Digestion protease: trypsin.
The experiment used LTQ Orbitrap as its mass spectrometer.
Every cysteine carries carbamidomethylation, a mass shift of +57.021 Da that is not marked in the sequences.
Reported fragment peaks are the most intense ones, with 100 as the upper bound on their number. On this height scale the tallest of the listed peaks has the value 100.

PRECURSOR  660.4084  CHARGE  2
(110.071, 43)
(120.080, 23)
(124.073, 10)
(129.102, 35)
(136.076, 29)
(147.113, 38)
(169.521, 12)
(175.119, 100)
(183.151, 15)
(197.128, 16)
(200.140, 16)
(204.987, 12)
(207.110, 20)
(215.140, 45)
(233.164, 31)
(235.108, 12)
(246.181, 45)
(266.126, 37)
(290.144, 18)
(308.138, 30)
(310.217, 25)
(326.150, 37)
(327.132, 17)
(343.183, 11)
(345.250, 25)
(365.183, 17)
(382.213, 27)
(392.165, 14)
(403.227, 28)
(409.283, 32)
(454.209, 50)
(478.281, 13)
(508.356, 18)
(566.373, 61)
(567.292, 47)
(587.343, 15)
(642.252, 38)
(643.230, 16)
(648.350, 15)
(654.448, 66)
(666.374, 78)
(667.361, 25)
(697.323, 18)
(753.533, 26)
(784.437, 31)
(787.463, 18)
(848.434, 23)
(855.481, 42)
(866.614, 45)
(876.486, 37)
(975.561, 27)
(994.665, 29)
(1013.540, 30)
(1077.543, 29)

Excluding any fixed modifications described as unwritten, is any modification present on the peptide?
No modification to report.

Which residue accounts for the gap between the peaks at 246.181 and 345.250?
The gap equals 99.069 and corresponds to valine (V), which has a residue mass of 99.068.

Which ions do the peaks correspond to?
- 147.11: y1 +K
- 246.18: y2 +V
- 345.25: y3 +V
- 654.45: y6 +PIV
- 753.53: y7 +V
- 866.61: y8 +L
- 994.67: y9 +Q
- 566.37: y10 2+ +H
- 326.15: b3 +TSH
- 454.21: b4 +Q
- 567.29: b5 +L
- 382.21: b7 2+ +VP
- 876.49: b8 +I
- 975.56: b9 +V
- 587.34: b11 2+ +VV
- 129.10: y1-H2O
- 308.14: b3-H2O
- 648.35: b6-H2O
- 197.13: internal VP
- 266.13: internal HQ
- 409.28: internal VPIV
- 478.28: internal HQLV
- 110.07: Imm-H

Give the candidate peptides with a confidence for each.
1) TSHQLVPIVVVK, 99%

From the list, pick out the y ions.
y1, y2, y3, y6, y7, y8, y9 and y10.

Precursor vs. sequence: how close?
Error +3.8 ppm vs. calculated m/z 660.4059.

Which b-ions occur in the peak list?
b3, b4, b5, b7, b8, b9 and b11.

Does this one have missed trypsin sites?
Zero.